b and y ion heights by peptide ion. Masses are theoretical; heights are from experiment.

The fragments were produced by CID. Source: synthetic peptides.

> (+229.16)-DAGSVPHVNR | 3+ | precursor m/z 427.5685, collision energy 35
175.12 3 y1
263.15 17 y4^2
289.16 4 y2
311.67 100 y5^2
345.20 3 b1
361.21 2 y6^2
388.23 24 y3
416.23 6 b2
433.24 1 y8^2
447.24 6 b7^2
468.75 2 y9^2
473.26 3 b3
496.77 2 b8^2
525.29 16 y4
553.79 3 b9^2
560.29 30 b4
622.34 41 y5
659.36 42 b5

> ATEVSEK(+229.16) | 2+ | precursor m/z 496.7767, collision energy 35
173.09 6 b2
302.13 15 b3
346.21 3 y4^2
376.28 67 y1
401.20 62 b4
410.73 28 y5^2
461.26 27 y6^2
505.32 38 y2
592.35 100 y3
617.28 20 b6
691.42 30 y4
820.46 8 y5

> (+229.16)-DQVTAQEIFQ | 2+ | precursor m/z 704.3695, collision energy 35
294.14 49 y2
345.20 17 b1
407.23 6 y3
473.26 4 b2
536.27 11 y4
572.32 20 b3
664.33 12 y5
673.37 24 b4
735.37 6 y6
744.41 14 b5
836.41 17 y7
872.47 23 b6
935.48 2 y8
1001.51 26 b7
1063.54 4 y9
1114.59 100 b8
1261.66 39 b9

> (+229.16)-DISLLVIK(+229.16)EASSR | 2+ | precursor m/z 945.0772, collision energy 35
345.20 14 b1
349.18 2 y3
420.22 8 y4
458.28 5 b2
545.31 8 b3
549.26 3 y5
559.84 2 y8^2
616.38 2 y9^2
658.40 13 b4
670.95 6 b8^2
672.92 3 y10^2
716.44 11 y11^2
735.47 3 b9^2
770.99 11 b10^2
771.48 18 b5
772.98 100 y12^2
814.51 7 b11^2
858.02 12 b12^2
870.55 21 b6
906.52 17 y6
983.63 7 b7
1019.60 18 y7
1118.67 19 y8
1231.76 12 y9
1340.89 4 b8
1344.84 8 y10
1431.87 11 y11
1469.93 10 b9
1540.97 4 b10
1544.96 8 y12
1628.00 2 b11
1715.04 6 b12